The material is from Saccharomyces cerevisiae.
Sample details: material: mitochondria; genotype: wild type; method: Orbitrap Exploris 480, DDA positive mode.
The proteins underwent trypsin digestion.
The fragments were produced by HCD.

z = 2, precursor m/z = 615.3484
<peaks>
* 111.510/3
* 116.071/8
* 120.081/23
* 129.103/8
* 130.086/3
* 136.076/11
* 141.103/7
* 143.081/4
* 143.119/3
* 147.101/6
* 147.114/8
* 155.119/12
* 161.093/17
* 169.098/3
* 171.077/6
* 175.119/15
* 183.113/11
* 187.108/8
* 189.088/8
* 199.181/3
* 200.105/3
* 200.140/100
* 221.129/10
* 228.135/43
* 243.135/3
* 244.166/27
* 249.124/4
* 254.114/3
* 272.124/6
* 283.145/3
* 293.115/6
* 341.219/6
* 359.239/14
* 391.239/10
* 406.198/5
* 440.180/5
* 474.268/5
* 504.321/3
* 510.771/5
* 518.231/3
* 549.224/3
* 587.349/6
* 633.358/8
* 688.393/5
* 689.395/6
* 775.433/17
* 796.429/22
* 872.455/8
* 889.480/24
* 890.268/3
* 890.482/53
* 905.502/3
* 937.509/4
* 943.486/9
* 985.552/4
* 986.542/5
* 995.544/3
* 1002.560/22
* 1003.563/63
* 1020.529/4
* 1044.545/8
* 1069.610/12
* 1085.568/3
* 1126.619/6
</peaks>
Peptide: NIINSTIDALR
Probability correct: 0.99
Mods: none | Error: +3.8 ppm | Share of listed intensity explained: 36% | Bond coverage: 8 of 10 | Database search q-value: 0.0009 | Protein match: Mitochondrial import inner membrane translocase subunit TIM23 (TIM23, P32897) | Species: Saccharomyces cerevisiae | Termini: one end was not made by the enzyme
Annotated peaks:
ion	m/z
y1	175.119
a2	200.140
b2	228.135
b3	341.219
y3	359.239
y4	474.268
y5	587.349
y6	688.393
y7	775.433
y8-NH3	872.455
y8	889.480
y9	1002.560